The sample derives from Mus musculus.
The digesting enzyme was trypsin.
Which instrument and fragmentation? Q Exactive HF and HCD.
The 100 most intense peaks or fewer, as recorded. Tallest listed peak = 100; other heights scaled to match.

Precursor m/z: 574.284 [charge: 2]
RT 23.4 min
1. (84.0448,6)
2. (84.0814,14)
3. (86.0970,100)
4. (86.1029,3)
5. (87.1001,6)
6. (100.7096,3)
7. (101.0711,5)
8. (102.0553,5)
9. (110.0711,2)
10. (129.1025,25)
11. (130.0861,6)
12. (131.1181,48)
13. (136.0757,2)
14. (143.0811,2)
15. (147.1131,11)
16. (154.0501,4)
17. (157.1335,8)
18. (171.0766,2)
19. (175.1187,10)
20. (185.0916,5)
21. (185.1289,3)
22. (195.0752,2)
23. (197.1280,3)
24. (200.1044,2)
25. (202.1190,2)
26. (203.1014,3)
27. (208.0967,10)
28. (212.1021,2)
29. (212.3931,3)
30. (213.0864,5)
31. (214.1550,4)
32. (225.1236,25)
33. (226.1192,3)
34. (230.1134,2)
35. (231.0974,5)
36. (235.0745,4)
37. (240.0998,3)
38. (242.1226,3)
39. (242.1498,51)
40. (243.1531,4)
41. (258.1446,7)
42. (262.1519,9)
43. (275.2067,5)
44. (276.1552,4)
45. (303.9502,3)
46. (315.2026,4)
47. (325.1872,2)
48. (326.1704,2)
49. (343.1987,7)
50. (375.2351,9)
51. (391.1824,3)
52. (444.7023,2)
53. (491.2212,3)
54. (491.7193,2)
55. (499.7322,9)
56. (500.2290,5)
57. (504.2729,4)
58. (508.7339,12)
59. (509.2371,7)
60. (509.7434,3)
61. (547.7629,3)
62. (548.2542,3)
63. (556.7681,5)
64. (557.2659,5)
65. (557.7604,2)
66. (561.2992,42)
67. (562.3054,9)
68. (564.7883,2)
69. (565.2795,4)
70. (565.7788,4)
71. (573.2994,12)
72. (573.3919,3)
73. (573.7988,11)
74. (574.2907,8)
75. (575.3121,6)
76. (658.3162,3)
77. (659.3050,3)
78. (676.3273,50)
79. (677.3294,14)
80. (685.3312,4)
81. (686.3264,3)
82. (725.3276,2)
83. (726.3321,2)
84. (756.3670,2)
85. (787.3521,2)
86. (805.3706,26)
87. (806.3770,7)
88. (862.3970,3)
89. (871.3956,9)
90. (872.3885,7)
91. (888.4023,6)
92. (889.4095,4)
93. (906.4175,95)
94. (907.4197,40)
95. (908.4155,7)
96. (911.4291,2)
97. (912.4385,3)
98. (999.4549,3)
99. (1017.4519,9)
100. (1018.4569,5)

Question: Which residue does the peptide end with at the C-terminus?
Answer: Arginine, R.

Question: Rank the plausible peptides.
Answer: LQTEN(deam)GELSR (confidence 99%)

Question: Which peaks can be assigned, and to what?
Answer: 86.0970: imm(L/I), 906.4175: y8, 242.1498: b2, 676.3273: y6, 561.2992: y5, 907.4197: y8 isotope, 805.3706: y7, 225.1236: b2-NH3, 677.3294: y6 isotope, 508.7339: y9-H2O^2, 175.1187: y1, 1017.4519: y9-NH3, 562.3054: y5 isotope, 375.2351: y3, 262.1519: y2, 806.3770: y7 isotope, 908.4155: y8 2nd isotope, 509.2371: y9-H2O^2 isotope, 343.1987: b3, 84.0448: imm(E-H2O), 888.4023: y8-H2O, 87.1001: imm(L/I) isotope, 101.0711: imm(Q), 102.0553: imm(E), 213.0864: internal TE-H2O, 1018.4569: y9-NH3 isotope, 231.0974: internal TE, 889.4095: y8-H2O isotope, 565.7788: p-H2O^2 isotope, 243.1531: b2 isotope, 214.1550: a2, 504.2729: y4, 565.2795: p-H2O^2, 315.2026: a3, 203.1014: internal TE-CO, 658.3162: y6-H2O, 659.3050: y6-NH3, 509.7434: y9-H2O^2 2nd isotope, 212.1021: internal QT-H2O, 202.1190: internal QT-CO, 325.1872: b3-H2O, 787.3521: y7-H2O, 326.1704: b3-NH3, 444.7023: y8-H2O^2, 230.1134: internal QT

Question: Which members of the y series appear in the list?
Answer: y1, y2, y3, y4, y5, y6, y7 and y8.

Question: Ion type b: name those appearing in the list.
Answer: b2 and b3.

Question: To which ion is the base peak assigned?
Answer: Ion: imm(L/I). m/z: 86.0970. Corresponds to the immonium ion of leucine or isoleucine.

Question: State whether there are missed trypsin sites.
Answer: None were missed.